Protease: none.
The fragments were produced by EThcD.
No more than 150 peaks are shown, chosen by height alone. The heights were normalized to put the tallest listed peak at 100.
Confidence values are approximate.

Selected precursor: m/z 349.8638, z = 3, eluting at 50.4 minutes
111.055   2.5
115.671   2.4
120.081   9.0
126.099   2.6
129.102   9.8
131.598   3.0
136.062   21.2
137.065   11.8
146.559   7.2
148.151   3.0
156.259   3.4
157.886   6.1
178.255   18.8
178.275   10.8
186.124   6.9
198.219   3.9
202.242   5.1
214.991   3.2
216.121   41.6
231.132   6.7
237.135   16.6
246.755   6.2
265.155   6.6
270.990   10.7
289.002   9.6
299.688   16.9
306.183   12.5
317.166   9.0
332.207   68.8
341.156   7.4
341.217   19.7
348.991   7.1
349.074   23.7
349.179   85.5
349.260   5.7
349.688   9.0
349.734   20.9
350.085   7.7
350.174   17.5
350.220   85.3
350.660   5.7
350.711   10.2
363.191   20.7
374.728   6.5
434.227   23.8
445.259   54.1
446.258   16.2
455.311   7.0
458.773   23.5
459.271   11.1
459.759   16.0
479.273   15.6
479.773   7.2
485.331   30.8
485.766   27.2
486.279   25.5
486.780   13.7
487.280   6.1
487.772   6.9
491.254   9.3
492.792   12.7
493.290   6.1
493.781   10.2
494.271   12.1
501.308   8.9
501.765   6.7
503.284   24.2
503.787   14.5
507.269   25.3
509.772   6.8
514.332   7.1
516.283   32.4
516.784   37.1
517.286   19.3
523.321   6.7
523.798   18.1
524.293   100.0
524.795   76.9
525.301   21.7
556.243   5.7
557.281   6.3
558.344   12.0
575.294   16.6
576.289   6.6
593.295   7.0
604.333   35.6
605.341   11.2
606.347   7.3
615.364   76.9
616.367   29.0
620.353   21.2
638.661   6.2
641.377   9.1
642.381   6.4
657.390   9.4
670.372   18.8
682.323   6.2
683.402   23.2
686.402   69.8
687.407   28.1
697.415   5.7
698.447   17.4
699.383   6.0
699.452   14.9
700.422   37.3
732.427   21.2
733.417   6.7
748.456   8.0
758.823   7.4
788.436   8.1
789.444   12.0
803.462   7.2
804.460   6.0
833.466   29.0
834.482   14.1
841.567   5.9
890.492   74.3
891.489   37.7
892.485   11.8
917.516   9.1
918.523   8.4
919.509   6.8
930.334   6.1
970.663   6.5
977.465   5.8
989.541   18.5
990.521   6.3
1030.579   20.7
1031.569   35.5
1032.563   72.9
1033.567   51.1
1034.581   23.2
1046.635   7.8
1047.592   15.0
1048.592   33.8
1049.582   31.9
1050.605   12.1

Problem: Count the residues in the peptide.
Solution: It contains 10 residues.

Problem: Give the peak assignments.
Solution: 120.081 = immonium F, 216.121 = z2, 306.183 = y9+++, 317.166 = c3, 363.191 = z3, 374.728 = y7++, 434.227 = z4, 445.259 = c4, 446.258 = c4 M+1, 458.773 = y9++, 459.271 = y9++ M+1, 491.254 = z5, 507.269 = y5, 524.293 = precursor++, 524.795 = precursor++ M+1, 525.301 = precursor++ M+2, 558.344 = c5, 604.333 = z6, 605.341 = z6+H, 606.347 = z6+H M+1, 615.364 = c6, 616.367 = c6 M+1, 620.353 = y6, 686.402 = c7, 687.407 = c7 M+1, 732.427 = z7, 803.462 = z8, 804.460 = z8 M+1, 833.466 = c8, 890.492 = c9, 891.489 = c9 M+1, 892.485 = c9 M+2

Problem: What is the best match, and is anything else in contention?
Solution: MPAKIGAFGR
Posterior probability: 99%